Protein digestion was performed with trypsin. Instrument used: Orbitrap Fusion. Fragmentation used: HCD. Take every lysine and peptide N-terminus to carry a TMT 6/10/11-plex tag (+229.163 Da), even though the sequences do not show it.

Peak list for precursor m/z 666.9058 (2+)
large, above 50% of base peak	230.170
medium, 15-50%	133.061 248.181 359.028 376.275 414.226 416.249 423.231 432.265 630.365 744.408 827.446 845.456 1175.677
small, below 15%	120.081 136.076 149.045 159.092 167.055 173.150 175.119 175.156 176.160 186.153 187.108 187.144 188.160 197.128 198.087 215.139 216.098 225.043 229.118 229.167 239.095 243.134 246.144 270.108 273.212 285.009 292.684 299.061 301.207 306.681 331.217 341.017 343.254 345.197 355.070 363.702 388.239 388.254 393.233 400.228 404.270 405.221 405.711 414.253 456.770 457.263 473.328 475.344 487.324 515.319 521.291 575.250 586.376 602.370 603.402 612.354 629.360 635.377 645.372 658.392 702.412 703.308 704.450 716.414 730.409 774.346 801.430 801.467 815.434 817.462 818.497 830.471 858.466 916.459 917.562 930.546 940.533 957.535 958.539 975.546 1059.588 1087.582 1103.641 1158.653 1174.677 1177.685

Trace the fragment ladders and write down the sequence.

For precursor m/z 666.9058 and charge 2+: neutral mass 1331.797 Da.

For the y series, read from the C-terminus and start from water plus a proton (19.018):
y1 376.275: +357.257 = K(+229.16)
y2 475.344: +99.069 = V
y3 603.402: +128.058 = Q
y4 704.450: +101.048 = T
y5 818.497: +114.047 = N
y6 917.562: +99.065 = V
Spacing between the final y ion and MH+: 415.24 = W with the terminal +229.16

With a proton (1.007) as the starting point, the b ladder from the N-terminus reads:
b1 416.249: +415.242 = W with the terminal +229.16
b2 515.319: +99.070 = V
b3 629.360: +114.041 = N
b4 730.409: +101.049 = T
b5 858.466: +128.057 = Q
b6 957.535: +99.069 = V
Difference between MH+ less water and the last b ion: 357.26 = K(+229.16)

The matched peptide reads WVNTQVK and has a calculated mass of 1331.797 Da.

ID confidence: very strong
Peaks accounted for: 159.09: Imm-W | 230.17: intact tag | 376.28: y1 | 388.25: a1 | 416.25: b1 | 475.34: y2 | 487.32: a2 | 515.32: b2 | 586.38: y3-NH3 | 603.40: y3 | 629.36: b3 | 658.39: prec-NH3^2+ | 702.41: a4 | 704.45: y4 | 730.41: b4 | 801.47: y5-NH3 | 818.50: y5 | 830.47: a5 | 858.47: b5 | 917.56: y6 | 957.54: b6